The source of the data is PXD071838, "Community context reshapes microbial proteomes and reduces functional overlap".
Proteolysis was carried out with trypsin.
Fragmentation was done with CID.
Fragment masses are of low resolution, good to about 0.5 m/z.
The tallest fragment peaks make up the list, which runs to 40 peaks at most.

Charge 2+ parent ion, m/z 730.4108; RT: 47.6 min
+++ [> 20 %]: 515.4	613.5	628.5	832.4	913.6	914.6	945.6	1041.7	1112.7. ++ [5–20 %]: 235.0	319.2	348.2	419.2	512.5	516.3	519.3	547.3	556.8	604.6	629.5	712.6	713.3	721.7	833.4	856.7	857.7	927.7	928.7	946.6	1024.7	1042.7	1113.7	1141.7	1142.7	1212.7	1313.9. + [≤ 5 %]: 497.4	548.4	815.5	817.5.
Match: AYIAQGEVLPVATK
Conf.: 99%
Runners-up: n/a
Molecular formula: C67H110N16O20 | Precursor error: -0.8 ppm | Cleavages seen: 10 of 13 | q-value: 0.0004 | Observed mass: 1458.807 Da | Residues whose order the peaks leave open: A1-Y2, E7-V8, P10-V11
Fragment annotation: 319.2 y3; 515.4 y5; 628.5 y6; 856.7 y8; 913.6 y9; 1041.7 y10; 1112.7 y11; 556.8 y11²⁺; 613.5 y12²⁺; 235.0 b2; 348.2 b3; 419.2 b4; 547.3 b5; 832.4 b8; 945.6 b9; 1141.7 b11; 1212.7 b12; 1313.9 b13; 497.4 y5-H2O; 512.5 y10-H2O²⁺; 815.5 b8-NH3; 927.7 b9-H2O; 519.3 a5; 604.6 b6 or y12-H2O²⁺; 721.7 p-H2O²⁺; 516.3 y5+i; 548.4 b5+i; 629.5 y6+i; 833.4 b8+i; 857.7 y8+i; 914.6 y9+i; 946.6 b9+i; 1113.7 y11+i; 1142.7 b11+i